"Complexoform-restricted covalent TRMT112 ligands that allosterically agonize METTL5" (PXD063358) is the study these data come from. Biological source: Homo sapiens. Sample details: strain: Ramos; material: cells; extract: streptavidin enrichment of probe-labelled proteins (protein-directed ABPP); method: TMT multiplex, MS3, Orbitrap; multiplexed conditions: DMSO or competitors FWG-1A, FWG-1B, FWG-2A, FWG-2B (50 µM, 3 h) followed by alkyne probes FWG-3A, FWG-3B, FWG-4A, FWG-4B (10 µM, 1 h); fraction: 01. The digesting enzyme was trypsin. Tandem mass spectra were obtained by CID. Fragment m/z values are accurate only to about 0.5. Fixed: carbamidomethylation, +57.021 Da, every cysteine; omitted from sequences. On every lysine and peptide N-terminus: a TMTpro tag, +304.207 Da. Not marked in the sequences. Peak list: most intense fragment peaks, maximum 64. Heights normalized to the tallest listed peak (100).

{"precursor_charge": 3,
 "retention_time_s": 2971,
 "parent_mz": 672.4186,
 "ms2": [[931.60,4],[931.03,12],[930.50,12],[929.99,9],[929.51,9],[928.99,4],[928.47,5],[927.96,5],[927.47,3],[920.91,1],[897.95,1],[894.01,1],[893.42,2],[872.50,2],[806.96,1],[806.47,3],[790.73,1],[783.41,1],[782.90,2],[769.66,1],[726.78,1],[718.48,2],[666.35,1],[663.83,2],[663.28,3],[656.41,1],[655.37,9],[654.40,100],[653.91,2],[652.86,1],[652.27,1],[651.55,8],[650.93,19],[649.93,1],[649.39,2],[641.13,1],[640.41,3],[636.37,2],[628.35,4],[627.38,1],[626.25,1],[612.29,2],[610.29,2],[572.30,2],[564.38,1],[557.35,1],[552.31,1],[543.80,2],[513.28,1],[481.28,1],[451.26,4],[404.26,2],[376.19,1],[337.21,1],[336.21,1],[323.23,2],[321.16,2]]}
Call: VSYKGPGPGIK
Probability: 95%
Runners-up: none in contention
Modifications: only the fixed ones | Chemical formula: C75[13C]21H158N16[15N]6O23 | Calculated mass: 2014.2397 Da | Bonds covered: 5 of 10 | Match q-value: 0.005
Explained peaks:
- 654.40: b3
- 929.51: y7
- 655.37: b3 13C
- 451.26: y1
- 640.41: b7-H2O++
- 806.47: y10++
- 636.37: b3-H2O
- 718.48: y4
- 543.80: b4++
- 649.39: b7++